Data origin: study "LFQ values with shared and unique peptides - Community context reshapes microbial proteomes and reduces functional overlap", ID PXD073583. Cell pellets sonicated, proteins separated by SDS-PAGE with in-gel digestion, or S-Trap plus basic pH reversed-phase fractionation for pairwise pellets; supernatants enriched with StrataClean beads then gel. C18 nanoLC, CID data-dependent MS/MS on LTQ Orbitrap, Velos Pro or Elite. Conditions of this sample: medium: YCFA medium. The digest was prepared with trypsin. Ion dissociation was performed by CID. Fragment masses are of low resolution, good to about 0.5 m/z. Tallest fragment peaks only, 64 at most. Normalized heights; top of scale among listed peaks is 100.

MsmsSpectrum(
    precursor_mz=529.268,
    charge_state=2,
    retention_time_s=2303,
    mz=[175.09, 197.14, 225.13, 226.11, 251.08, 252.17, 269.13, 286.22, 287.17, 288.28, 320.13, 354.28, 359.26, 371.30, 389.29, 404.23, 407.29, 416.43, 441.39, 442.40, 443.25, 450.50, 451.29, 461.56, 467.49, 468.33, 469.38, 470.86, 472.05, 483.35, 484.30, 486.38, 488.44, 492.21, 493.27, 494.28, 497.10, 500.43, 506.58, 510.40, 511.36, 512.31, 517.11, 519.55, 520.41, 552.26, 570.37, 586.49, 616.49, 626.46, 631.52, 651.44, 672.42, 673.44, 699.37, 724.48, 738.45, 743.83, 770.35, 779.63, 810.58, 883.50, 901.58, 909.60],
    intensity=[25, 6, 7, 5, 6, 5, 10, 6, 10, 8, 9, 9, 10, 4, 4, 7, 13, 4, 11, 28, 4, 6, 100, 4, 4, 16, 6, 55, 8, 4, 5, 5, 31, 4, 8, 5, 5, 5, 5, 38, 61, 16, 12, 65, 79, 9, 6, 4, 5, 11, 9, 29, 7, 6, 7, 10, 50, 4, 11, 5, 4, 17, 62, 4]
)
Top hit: GVYSYEALR
Conf.: 99%
PTMs: none | Elemental formula: C48H72N12O15 | Observed mass: 1056.521 Da | Residues the ladder does not order: G1-V2
Peak labels: 175.09 (y1), 359.26 (y3), 488.44 (y4), 651.44 (y5), 738.45 (y6), 901.58 (y7), 451.29 (y7++), 320.13 (b3), 407.29 (b4), 570.37 (b5), 699.37 (b6), 770.35 (b7), 883.50 (b8), 389.29 (b4-H2O), 552.26 (b5-H2O), 520.41 (p-H2O++)